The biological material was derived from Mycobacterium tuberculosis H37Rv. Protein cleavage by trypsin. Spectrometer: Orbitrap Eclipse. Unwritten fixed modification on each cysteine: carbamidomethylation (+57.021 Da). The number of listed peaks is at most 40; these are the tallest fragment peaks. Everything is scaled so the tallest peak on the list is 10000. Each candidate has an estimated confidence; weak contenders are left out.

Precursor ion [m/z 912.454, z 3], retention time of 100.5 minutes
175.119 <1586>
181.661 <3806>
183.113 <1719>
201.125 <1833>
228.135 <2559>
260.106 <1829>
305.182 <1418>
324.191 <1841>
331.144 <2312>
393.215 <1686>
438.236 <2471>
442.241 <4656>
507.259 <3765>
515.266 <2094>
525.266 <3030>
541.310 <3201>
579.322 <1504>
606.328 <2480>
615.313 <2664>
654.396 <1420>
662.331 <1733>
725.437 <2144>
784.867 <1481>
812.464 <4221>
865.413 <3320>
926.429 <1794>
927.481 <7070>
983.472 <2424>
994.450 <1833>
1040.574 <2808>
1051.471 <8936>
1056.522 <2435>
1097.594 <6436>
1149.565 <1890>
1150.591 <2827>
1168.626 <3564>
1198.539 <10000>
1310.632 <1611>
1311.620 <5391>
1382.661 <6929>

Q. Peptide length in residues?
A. 25 residues.

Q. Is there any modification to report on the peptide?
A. Yes, it carries cyclisation to pyroglutamate on the N-terminus.

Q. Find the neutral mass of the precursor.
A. Evaluating 3 × (m/z − 1.00728) gives 2734.340 Da.

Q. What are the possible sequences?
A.
- [-17.0265]-QVLNSVFLHECQEAGLDSAIVHASK (prob. 99%)

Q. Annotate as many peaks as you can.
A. y3 at 305.18, y4 at 442.24, y5 at 541.31, y6 at 654.40, y7 at 725.44, y8 at 812.46, y9 at 927.48, y10 at 1040.57, y11 at 1097.59, y12 at 1168.63, y17++ at 926.43, y19++ at 1056.52, y21++ at 1149.57, b3 at 324.19, b4 at 438.24, b5 at 525.27, b10 at 1150.59, b11 at 1310.63, y15-NH3++ at 784.87, b5-H2O at 507.26, b6-H2O at 606.33, a2 at 183.11, internal-LN at 228.14
Probably mixed in: AMGAIALFGESYPDEVR (2+), giving y1 at 175.12, b3 at 260.11, b4 at 331.14, b6 at 515.27, y5 at 615.31, y8 at 994.45, y9 at 1051.47, y10 at 1198.54, y11 at 1311.62, y12 at 1382.66